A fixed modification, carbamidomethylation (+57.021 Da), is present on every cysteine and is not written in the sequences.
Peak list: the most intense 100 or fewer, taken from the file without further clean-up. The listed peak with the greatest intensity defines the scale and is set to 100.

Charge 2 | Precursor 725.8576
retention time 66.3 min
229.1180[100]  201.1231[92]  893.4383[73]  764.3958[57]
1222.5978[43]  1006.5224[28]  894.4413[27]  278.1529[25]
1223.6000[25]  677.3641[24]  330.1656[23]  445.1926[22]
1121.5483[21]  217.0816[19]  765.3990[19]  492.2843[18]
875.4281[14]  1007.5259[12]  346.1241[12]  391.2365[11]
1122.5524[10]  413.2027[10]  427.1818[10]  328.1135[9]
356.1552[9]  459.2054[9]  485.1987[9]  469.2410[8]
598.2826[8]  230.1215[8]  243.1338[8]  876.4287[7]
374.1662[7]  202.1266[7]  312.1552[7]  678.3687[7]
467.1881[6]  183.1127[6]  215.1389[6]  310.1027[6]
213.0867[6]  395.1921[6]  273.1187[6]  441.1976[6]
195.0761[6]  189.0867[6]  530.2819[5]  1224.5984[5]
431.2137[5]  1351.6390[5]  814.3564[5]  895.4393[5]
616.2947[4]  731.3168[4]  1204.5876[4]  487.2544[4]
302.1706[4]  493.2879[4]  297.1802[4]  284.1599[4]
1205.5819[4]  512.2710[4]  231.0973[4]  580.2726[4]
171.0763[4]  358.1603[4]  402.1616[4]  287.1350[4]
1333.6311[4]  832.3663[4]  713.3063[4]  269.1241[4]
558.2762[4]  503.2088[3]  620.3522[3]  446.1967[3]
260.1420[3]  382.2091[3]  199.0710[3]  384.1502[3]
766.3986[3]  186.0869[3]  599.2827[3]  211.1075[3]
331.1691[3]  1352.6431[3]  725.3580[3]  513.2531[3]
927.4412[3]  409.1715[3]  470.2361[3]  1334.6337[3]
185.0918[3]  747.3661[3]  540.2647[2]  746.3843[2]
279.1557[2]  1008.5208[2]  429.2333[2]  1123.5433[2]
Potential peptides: {"VETDIESGQTIMK": "50%", "VETDLESGQTIMK": "50%"}
Peak annotations under the best match: 186.0869 = internal GQ, 189.0867 = internal TD-CO, 199.0710 = internal TD-H2O, 201.1231 = a2, 202.1266 = a2 iso1, 211.1075 = b2-H2O, 213.0867 = internal ET-H2O, 215.1389 = internal TI, 217.0816 = internal TD, 229.1180 = b2, 230.1215 = b2 iso1, 231.0973 = internal ET, 243.1338 = internal IE, 260.1420 = y2-H2O, 269.1241 = internal GQT-H2O, 273.1187 = internal SGQ, 278.1529 = y2, 279.1557 = y2 iso1, 287.1350 = internal GQT, 302.1706 = a3, 312.1552 = b3-H2O, 328.1135 = internal ETD-H2O, 330.1656 = b3, 331.1691 = b3 iso1, 346.1241 = internal ETD, 358.1603 = internal DIE, 374.1662 = internal SGQT, 391.2365 = y3, 402.1616 = internal ESGQ, 427.1818 = b4-H2O, 445.1926 = b4, 446.1967 = b4 iso1, 459.2054 = internal ETDI, 492.2843 = y4, 493.2879 = y4 iso1, 530.2819 = a5, 540.2647 = b5-H2O, 558.2762 = b5, 677.3641 = y6, 678.3687 = y6 iso1, 746.3843 = y7-H2O, 747.3661 = y7-NH3, 764.3958 = y7, 765.3990 = y7 iso1, 766.3986 = y7 iso2, 875.4281 = y8-H2O, 876.4287 = y8-H2O iso1, 893.4383 = y8, 894.4413 = y8 iso1, 895.4393 = y8 iso2, 1006.5224 = y9, 1007.5259 = y9 iso1, 1008.5208 = y9 iso2, 1121.5483 = y10, 1122.5524 = y10 iso1, 1204.5876 = y11-H2O, 1205.5819 = y11-H2O iso1, 1222.5978 = y11, 1223.6000 = y11 iso1, 1224.5984 = y11 iso2, 1333.6311 = y12-H2O, 1334.6337 = y12-H2O iso1, 1351.6390 = y12, 1352.6431 = y12 iso1

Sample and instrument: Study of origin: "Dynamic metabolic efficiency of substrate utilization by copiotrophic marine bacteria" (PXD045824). Organisms in this study: Alteromonas macleodii and Ruegeria pomeroyi DSS-3. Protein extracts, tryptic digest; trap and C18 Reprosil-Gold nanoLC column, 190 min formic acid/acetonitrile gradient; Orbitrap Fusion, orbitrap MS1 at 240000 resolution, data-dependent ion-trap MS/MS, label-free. Sample details: strain: DSS-3; material: cells; medium: acetate. The protease here was trypsin. Spectra were acquired on Orbitrap Fusion.